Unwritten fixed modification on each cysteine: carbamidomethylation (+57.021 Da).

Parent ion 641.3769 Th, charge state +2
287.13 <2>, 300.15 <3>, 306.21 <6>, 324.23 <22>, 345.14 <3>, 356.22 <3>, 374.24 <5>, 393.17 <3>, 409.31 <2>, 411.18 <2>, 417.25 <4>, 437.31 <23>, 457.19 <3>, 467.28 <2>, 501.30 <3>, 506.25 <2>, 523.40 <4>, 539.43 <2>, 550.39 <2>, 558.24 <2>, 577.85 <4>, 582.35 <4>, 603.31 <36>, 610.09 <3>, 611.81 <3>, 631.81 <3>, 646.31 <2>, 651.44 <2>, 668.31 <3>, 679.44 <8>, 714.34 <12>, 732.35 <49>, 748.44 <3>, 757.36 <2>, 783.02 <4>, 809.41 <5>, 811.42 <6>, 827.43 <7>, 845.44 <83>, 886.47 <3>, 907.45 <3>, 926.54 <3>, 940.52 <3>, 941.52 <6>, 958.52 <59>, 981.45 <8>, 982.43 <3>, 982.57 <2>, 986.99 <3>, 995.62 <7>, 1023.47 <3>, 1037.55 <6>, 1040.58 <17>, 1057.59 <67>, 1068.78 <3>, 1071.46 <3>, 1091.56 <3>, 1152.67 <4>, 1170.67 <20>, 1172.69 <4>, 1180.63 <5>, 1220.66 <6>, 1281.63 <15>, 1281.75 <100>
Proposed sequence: LIPLLQGPSDTK - favoured, 80%
Assignments:
mz,ion
732.35,y7
845.44,y8
958.52,y9
324.23,b3
437.31,b4
550.39,b5
714.34,y7-H2O
827.43,y8-H2O
940.52,y9-H2O
1037.55,y10-H2O
306.21,b3-H2O

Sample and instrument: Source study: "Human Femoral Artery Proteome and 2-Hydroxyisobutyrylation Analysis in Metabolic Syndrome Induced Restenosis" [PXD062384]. Organism(s): Homo sapiens. Digestion protease: trypsin. Measurements were performed with timsTOF Pro as the instrument. Fragments with a clear isotope pattern were recalculated as singly charged ions.